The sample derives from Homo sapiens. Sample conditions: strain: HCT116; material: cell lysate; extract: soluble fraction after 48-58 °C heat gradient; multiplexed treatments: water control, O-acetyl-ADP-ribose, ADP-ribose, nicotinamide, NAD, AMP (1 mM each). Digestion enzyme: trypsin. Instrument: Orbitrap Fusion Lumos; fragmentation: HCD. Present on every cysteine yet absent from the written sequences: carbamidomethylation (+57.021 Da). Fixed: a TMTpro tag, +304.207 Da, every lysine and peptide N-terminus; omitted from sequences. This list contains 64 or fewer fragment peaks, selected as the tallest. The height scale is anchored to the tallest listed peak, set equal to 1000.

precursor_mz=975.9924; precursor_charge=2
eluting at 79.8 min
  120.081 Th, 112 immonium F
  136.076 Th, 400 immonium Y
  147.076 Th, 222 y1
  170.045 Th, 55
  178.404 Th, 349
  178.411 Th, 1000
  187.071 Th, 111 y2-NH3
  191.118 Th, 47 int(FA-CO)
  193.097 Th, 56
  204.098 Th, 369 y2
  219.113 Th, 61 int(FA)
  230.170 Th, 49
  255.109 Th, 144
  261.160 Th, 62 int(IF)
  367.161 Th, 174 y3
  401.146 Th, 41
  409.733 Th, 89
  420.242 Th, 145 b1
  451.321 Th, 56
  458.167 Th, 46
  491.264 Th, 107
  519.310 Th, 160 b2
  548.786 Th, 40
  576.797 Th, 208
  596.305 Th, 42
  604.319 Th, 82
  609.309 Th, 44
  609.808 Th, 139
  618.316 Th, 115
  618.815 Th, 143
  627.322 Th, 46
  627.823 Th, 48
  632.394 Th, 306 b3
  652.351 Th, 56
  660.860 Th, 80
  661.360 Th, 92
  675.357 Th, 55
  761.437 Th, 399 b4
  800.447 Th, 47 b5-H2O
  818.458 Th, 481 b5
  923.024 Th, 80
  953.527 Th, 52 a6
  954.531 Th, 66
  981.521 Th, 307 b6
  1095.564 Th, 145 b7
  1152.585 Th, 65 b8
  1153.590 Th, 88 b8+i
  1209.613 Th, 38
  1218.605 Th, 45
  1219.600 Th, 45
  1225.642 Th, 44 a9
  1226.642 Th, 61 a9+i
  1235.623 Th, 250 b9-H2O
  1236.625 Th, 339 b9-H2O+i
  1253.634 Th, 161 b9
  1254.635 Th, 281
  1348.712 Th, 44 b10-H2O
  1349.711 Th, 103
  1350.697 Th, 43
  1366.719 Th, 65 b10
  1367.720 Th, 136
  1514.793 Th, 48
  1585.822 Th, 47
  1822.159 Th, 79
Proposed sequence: DVLEGYNGTIFAYGQ
Conf.: 0.99
Monoisotopic mass: 1949.9695 Da
Precursor error: +0.4 ppm
Cleavages seen: 13 of 14
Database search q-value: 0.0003